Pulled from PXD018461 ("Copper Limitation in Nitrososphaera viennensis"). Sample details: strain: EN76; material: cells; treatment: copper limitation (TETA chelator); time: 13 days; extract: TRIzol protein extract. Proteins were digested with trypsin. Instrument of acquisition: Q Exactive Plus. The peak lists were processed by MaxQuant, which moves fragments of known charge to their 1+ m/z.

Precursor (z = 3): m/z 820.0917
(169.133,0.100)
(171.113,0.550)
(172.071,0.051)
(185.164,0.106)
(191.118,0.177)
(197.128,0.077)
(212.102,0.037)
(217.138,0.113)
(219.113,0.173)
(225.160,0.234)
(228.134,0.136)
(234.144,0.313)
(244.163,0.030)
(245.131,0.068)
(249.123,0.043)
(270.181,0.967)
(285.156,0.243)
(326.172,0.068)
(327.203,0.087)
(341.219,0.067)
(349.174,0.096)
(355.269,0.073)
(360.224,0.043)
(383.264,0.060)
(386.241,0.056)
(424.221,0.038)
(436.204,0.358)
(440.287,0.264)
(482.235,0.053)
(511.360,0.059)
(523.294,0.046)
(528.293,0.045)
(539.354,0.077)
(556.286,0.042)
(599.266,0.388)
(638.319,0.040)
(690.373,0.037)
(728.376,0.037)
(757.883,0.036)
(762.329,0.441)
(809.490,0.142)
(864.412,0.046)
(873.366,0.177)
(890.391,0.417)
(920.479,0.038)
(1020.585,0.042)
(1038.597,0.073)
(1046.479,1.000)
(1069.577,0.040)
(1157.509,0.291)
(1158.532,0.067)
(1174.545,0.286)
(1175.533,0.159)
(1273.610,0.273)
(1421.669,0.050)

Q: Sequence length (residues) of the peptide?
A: 24 residues.

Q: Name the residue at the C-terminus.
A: Residue: lysine (K).

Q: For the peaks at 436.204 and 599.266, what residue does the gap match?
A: The gap amounts to 163.062; the matching residue is tyrosine (Y) at residue mass 163.063.

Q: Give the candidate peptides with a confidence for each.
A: VAVIGVGNVGATFVQGVQYYSDSK (high, 99%)

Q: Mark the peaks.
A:
234.144  y2
349.174  y3
436.204  y4
599.266  y5
762.329  y6
890.391  y7
1046.479  y9
1174.545  y10
1273.610  y11
171.113  b2
270.181  b3
383.264  b4
440.287  b5
539.354  b6
809.490  b9
1038.597  b12
873.366  y7-NH3
1157.509  y10-NH3
1020.585  b12-H2O
355.269  a4
511.360  a6
172.071  internal GN
228.134  internal VQ
249.123  internal TF
285.156  internal VQG
327.203  internal IGVG
341.219  internal AVIG

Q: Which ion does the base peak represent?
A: That peak, m/z 1046.479, is y9: the last 9 residues (GVQYYSDSK), charge 1+.